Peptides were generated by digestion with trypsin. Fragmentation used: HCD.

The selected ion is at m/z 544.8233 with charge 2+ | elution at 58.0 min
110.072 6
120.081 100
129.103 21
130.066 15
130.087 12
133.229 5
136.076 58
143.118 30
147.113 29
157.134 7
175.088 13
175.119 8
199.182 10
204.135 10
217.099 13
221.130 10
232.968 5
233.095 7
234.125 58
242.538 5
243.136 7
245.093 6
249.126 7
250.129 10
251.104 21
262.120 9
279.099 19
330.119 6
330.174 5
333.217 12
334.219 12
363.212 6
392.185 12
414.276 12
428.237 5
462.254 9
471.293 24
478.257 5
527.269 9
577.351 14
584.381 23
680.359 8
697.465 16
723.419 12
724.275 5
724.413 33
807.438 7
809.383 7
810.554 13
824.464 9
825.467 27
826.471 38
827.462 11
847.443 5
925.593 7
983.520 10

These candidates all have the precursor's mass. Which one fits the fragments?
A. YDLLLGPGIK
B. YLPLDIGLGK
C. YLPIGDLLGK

It's A: YDLLLGPGIK. The matched b and y ions number 8 for A, 2 for B and 2 for C.

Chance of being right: 99%
Fragment assignments: 147.113 -> y1, 414.276 -> y4, 471.293 -> y5, 584.381 -> y6, 697.465 -> y7, 810.554 -> y8, 925.593 -> y9, 279.099 -> b2, 392.185 -> b3, 129.103 -> y1-H2O, 130.087 -> y1-NH3, 251.104 -> a2, 136.076 -> immonium Y